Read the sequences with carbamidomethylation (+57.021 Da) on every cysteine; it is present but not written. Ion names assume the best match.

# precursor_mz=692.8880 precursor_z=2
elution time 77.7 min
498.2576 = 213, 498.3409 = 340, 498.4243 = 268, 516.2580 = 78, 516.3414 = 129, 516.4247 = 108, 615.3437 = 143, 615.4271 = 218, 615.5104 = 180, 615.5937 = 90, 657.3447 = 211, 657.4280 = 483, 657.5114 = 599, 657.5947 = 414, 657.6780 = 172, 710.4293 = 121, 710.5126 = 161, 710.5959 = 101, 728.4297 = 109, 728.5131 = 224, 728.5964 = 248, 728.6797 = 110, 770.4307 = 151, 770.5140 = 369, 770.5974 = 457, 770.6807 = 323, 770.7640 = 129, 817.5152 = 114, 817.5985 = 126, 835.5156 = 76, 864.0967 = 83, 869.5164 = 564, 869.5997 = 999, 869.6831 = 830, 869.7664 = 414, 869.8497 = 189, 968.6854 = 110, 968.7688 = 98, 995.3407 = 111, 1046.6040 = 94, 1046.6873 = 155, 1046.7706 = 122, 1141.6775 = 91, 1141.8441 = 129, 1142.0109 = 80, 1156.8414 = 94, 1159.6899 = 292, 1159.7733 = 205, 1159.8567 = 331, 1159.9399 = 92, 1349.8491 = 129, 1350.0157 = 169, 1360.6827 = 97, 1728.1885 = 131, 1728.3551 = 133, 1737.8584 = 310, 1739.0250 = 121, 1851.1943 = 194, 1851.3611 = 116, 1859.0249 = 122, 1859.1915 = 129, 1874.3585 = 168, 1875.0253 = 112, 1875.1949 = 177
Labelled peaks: {"y6": 657.3447, "y7": 770.4307, "y8": 869.5164, "b5": 516.2580, "b6": 615.3437, "b7": 728.4297, "b5-18": 498.2576, "b7-18": 710.4293}
ID: DITSVVLPNADLK (fairly high)
Mods: none
Formula: C61H105N15O21
Calculated mass: 1383.7609 Da
Precursor mass error: +0.4 ppm
Explained intensity: 12%
Cleavages seen: 3 of 12
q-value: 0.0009
Precursor neutral mass: 1383.761 Da
Residues whose order the peaks leave open: D1-V5, P8-K13

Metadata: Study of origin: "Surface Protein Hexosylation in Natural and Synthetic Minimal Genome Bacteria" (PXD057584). Species in the dataset: Mycoplasmoides genitalium G37 and Mycoplasma mycoides subsp. capri str. GM12. Sample details: strain: JCVI-Syn3A; material: membrane-enriched cell fraction; genotype: synthetic minimal genome; medium: SP4 medium with 3 mg/mL maltose; time: stationary phase; extract: trypsin/Lys-C digest, C18 cleanup. The proteins underwent trypsin digestion. Instrument for these spectra: LTQ Orbitrap Velos Pro.